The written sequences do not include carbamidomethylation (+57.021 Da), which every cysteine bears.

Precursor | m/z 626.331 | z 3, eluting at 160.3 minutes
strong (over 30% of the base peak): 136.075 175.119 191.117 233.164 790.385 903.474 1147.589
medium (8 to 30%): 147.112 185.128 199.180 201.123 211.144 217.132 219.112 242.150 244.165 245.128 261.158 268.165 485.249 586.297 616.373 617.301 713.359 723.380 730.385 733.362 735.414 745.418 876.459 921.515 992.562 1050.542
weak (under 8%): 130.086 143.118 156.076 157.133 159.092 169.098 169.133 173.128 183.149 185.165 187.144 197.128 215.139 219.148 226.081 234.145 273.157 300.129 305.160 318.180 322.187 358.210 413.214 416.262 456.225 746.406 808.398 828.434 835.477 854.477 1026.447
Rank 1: AFVGNQLPFIGFTYFR
ID confidence: near certain
PTMs: none; Elemental formula: C93H129N21O21; Theoretical neutral mass: 1875.9672 Da; Intensity explained: 65%; Taxon: Mus musculus
Assigned peaks: 175.119 = y1+; 322.187 = y2+; 485.249 = y3+; 586.297 = y4+; 733.362 = y5+; 790.385 = y6+; 903.474 = y7+; 1050.542 = y8+; 1147.589 = y9+; 219.112 = b2+; 318.180 = b3+; 617.301 = b6+; 730.385 = b7+; 305.160 = y2-NH3+; 713.359 = b7-NH3+; 191.117 = a2+; 183.149 = LP-CO internal; 211.144 = LP internal; 217.132 = PF-CO internal; 233.164 = FI-CO internal; 242.150 = QL internal; 245.128 = PF internal; 261.158 = FI internal; 300.129 = GNQ internal; 358.210 = LPF internal; 413.214 = GNQL internal; 136.075 = imm(Y)

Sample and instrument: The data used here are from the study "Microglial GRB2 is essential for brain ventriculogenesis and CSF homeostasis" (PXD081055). Sample origin: Mus musculus. Conditions of this sample: material: whole brain; genotype: microglia-specific Grb2 knockout (Cx3cr1-Cre Grb2 fl/fl); health: hydrocephalus. Proteolysis: trypsin. Spectra were recorded on Q Exactive Plus using HCD fragmentation.